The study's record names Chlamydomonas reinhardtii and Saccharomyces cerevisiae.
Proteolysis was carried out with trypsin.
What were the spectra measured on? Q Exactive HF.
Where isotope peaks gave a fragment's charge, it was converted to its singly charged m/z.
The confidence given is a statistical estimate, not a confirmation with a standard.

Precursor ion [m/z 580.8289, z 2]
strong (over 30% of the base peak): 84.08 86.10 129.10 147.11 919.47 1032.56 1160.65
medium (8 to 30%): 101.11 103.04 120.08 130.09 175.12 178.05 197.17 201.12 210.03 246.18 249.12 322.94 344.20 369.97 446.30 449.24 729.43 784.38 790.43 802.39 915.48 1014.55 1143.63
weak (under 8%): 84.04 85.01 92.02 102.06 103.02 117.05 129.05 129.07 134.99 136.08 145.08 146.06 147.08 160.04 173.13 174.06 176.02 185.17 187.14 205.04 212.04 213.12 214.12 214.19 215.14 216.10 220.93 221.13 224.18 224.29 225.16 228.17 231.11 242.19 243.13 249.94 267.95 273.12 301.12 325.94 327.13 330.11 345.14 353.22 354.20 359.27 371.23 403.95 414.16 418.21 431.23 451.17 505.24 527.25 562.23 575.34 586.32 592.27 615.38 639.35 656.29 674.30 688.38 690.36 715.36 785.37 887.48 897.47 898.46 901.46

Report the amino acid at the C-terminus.
The residue is lysine (K).

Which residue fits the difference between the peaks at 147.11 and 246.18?
The gap comes to 99.07. The residue that fits is valine (V), residue mass 99.07.

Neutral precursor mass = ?
1159.643 Da, from (m/z − 1.00728) × 2.

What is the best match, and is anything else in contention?
KLESQESLVK
Probability: 99%

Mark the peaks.
E-18 immonium	84.04
K-17 immonium	84.08
L/I immonium	86.10
a1	101.11
E immonium	102.06
y1-18	129.10
y1-17	130.09
y1	147.11
a2	214.19
b2-18	224.18
b2-17	225.16
y2-18	228.17
b2	242.19
y2	246.18
ESQ-18 internal	327.13
ESQ internal	345.14
b3-18	353.22
b3-17	354.20
y3	359.27
b3	371.23
y4	446.30
b8-18(2+)	449.24
y5	575.34
b5	586.32
b6	715.36
b7-18	784.38
b7-17	785.37
y7	790.43
b7	802.39
a8	887.48
b8-18	897.47
y8-18	901.46
b8	915.48
y8	919.47
b9	1014.55
y9	1032.56
precursor	1160.65

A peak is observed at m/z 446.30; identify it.
The ion y4 accounts for m/z 446.30: the last 4 residues (SLVK), charge 1+.

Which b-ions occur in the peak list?
b2, b3, b5, b6, b7, b8 and b9.